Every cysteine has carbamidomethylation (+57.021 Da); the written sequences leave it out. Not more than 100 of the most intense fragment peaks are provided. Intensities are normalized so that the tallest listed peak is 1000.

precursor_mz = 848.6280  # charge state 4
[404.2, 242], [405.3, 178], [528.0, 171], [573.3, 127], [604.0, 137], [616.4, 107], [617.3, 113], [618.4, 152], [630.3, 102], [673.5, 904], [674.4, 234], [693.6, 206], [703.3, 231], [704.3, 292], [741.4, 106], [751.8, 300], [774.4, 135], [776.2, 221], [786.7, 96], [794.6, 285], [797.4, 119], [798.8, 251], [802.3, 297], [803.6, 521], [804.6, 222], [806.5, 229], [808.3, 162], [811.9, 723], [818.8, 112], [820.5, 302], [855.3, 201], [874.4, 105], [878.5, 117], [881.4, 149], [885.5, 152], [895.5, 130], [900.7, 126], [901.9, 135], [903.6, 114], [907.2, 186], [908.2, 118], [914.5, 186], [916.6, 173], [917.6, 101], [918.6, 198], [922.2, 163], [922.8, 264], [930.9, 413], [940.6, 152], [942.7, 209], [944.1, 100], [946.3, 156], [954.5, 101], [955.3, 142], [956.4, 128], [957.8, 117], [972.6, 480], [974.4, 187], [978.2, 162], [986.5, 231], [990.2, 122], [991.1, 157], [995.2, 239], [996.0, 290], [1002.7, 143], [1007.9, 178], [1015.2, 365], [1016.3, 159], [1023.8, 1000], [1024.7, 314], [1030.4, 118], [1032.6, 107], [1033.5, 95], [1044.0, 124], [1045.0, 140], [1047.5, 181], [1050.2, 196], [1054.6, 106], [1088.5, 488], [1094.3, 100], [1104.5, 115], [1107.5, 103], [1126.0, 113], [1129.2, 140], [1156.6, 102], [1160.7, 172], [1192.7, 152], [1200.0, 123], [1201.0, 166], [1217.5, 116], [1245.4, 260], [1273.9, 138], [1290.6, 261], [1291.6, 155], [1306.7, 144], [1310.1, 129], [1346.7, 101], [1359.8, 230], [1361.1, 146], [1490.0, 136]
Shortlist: {"GGGQAAN(deam)ALAFGNSWQEETRPGCGATEPGDCPK": "25%", "GGGQAANALAFGNSWQEETRPGCGATEPGDCPK picked at isotope +1": "25%", "GGGQAANALAFGNSWQ(deam)EETRPGCGATEPGDCPK": "20%", "GGGQ(deam)AANALAFGNSWQEETRPGCGATEPGDCPK": "10%"}
Observed mass: 3390.483 Da
Explained peaks (best match):
ion	m/z
y3	404.2
y7	802.3
y9	974.4
y17 2+	930.9
y18 2+	995.2
y22 3+	811.9
y23 2+	1290.6
b9	741.4
b14	1217.5
b18 2+	895.5
b20 2+	1023.8
b20-H2O 2+	1015.2
y6 or y13 2+	673.5

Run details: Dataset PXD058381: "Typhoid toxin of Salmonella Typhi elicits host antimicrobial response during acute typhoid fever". Sampled organism(s): Homo sapiens. Recorded for this sample: material: blood plasma, immunodepleted of 14 abundant proteins. The peptides come from proteins digested with trypsin. The measurements used LTQ Orbitrap Elite as the mass spectrometer and CID for fragmentation. Low-resolution MS/MS; allow 0.5 m/z on fragment masses.